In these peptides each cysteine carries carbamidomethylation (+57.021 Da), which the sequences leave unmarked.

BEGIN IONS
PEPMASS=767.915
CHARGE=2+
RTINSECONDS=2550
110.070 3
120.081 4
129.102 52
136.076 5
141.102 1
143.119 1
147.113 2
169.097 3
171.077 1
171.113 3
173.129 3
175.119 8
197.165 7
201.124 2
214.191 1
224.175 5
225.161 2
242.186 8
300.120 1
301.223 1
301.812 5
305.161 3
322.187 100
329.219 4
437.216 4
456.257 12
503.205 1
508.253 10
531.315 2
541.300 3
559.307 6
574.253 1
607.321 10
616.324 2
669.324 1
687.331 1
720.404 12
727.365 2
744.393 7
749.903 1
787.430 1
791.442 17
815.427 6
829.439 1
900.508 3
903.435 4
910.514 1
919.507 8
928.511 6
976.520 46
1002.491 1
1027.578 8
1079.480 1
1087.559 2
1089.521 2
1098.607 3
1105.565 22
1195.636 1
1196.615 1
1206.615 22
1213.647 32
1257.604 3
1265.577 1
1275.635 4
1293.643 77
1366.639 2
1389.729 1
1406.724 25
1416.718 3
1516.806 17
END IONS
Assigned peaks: 120.081 Imm-F; 143.119 internal VA-CO; 171.113 internal VA; 173.129 internal LS-CO; 175.119 y1; 201.124 internal LS; 214.191 a2; 224.175 b2-H2O; 225.161 b2-NH3; 242.186 b2; 301.223 a3; 305.161 y2-NH3; 322.187 y2; 329.219 b3; 437.216 y3; 508.253 y4; 531.315 a5; 541.300 b5-H2O; 559.307 b5; 607.321 y5; 616.324 b6; 720.404 y6; 727.365 b7-NH3; 744.393 b7; 787.430 a8; 791.442 y7; 815.427 b8; 919.507 y8; 928.511 b9; 976.520 y9; 1027.578 b10; 1087.559 y10-H2O; 1098.607 b11; 1105.565 y10; 1195.636 b12-H2O; 1196.615 b12-NH3; 1206.615 y11; 1213.647 b12; 1275.635 y12-H2O; 1293.643 y12; 1406.724 y13
Rank 1: KLSTEGQALVADFR
Certainty: very strong
Next best: none close
Formula: C67H111N19O22
Monoisotopic mass: 1533.8151 Da
Share of listed intensity explained: 78%
Backbone bonds with an ion: 13 of 13
Protein match: DNA ligase (SMACR_00082, A0A8S8ZKB7)
Species: Sordaria macrospora
Order not fixed by the main ion series: none
Likely co-fragmented peptide: PAYNSVFNADPSPR (2+), giving 169.097 b2; 456.257 y4; 903.435 y8; 1079.480 b10; 1366.639 y12

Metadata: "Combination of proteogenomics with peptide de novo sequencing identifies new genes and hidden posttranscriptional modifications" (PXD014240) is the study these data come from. The sample material stems from Sordaria macrospora. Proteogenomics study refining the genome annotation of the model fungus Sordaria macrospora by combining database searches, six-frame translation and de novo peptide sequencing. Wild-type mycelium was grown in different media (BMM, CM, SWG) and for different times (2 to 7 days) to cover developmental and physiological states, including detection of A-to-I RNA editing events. Experimental condition: strain: R19027 (wild type); genotype: wild type; genome: PRJNA391581; material: mycelium; time: 7 days; medium: BMM liquid medium; method: trypsin digestion, pH 8. Digestion: trypsin.